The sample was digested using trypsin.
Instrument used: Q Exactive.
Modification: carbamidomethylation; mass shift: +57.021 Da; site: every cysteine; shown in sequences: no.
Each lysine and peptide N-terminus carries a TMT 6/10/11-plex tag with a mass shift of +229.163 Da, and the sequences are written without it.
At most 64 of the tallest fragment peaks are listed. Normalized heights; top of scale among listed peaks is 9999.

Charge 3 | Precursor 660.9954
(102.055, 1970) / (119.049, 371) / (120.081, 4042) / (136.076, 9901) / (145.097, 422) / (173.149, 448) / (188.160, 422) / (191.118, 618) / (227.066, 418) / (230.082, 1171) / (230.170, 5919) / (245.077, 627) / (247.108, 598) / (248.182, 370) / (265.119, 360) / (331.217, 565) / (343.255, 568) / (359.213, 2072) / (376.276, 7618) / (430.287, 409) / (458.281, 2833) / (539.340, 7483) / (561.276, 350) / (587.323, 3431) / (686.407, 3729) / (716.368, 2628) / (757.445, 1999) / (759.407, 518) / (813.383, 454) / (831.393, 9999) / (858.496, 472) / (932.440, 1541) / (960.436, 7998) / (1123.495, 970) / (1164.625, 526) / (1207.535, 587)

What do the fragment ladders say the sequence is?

Precursor m/z 660.9954, charge 3+, neutral mass 1979.964 Da.

For the y series, read from the C-terminus and start from water plus a proton (19.018):
y1 376.276: +357.258 = K(+229.16)
y2 539.340: +163.064 = Y
y3 686.407: +147.067 = F
y4 757.445: +71.038 = A
y5 858.496: +101.051 = T
From the final y ion to the whole peptide (MH+): 1122.48 = an open gap

Here is the b series, read from the N-terminus and starting from a proton (1.007):
b1 359.213: +358.206 = E with the terminal +229.16
b2 458.281: +99.068 = V
b3 587.323: +129.042 = E
b4 716.368: +129.045 = E
b5 831.393: +115.025 = D
b6 960.436: +129.043 = E
b7 1123.495: +163.059 = Y

Matched to EVEEDEYTAFYK, 1979.977 Da calc.

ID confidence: 99%
Annotated peaks: {"immonium E": 102.055, "immonium F": 120.081, "immonium Y": 136.076, "internal ED-H2O": 227.066, "whole tag": 230.170, "internal ED": 245.077, "internal YT-H2O": 247.108, "internal YT": 265.119, "a(1)+": 331.217, "b(1)+": 359.213, "y(1)+": 376.276, "a(2)+": 430.287, "b(2)+": 458.281, "y(2)+": 539.340, "b(3)+": 587.323, "y(3)+": 686.407, "b(4)+": 716.368, "y(4)+": 757.445, "b(5)-H2O+": 813.383, "b(5)+": 831.393, "y(5)+": 858.496, "a(6)+": 932.440, "b(6)+": 960.436, "b(7)+": 1123.495}